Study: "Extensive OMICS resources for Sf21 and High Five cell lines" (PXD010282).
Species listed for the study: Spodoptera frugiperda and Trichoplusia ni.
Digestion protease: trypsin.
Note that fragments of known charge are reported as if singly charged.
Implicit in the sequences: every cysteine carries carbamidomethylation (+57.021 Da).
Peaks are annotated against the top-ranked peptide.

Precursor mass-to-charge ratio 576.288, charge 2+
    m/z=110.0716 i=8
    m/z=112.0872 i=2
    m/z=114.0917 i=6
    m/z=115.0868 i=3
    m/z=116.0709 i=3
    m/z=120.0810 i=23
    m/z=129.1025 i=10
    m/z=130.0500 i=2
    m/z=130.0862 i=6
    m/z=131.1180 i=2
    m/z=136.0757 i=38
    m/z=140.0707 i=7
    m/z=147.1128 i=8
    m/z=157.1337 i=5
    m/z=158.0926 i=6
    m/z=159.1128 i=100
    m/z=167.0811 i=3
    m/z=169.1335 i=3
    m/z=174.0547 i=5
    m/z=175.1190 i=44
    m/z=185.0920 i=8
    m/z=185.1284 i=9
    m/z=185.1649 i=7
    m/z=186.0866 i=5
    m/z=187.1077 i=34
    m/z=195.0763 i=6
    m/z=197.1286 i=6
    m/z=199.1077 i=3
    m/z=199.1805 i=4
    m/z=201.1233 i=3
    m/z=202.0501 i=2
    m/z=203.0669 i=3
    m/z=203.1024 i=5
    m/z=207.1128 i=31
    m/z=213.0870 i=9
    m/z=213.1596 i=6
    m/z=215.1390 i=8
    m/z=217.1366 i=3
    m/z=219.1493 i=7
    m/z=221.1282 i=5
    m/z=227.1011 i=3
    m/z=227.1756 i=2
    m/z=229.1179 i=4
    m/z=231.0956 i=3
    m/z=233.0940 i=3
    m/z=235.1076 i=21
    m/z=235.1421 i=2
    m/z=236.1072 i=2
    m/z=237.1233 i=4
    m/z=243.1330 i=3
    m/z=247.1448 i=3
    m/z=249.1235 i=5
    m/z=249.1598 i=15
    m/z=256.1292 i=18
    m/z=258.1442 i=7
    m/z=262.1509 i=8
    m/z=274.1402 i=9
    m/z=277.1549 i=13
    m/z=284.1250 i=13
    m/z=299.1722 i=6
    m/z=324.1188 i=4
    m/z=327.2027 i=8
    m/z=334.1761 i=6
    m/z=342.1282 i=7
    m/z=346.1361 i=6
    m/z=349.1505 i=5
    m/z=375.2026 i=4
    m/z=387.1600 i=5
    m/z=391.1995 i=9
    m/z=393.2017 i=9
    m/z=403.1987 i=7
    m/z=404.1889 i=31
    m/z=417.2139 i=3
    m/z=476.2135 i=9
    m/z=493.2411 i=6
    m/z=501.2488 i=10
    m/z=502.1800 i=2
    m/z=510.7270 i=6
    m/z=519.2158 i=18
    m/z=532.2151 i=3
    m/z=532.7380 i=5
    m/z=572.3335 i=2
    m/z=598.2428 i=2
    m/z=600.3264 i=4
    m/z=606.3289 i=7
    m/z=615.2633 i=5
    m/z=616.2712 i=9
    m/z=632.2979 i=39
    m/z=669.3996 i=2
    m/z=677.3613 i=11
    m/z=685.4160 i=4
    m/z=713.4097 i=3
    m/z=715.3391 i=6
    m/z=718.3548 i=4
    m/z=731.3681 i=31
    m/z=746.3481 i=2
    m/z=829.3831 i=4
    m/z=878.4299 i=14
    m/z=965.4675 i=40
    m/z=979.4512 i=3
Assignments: 159.1128 a2, 175.1190 y1, 965.4675 y8, 632.2979 y5, 187.1077 b2, 207.1128 int SF-28, 404.1889 y3, 731.3681 y6, 120.0810 immonium F, 235.1076 int SF, 256.1292 b3-18, 519.2158 y4, 878.4299 y7, 274.1402 b3, 185.1649 int VL-28, 403.1987 b4-18, 219.1493 int FV-28, 334.1761 int VSF, 158.0926 y1-17, 213.1596 int VL, 387.1600 y3-17, 229.1179 int LD, 247.1448 int FV, 201.1233 int LD-28, 112.0872 immonium R-17
What it could be:
- SVSFVLDNDR | 99%
Elemental formula: C49H78N14O18; Calculated monoisotopic mass: 1150.5619 Da; Bond coverage: 7 of 9; Precursor neutral mass: 1150.561 Da; Order not shown by the fragments: S1-V2, N8-D9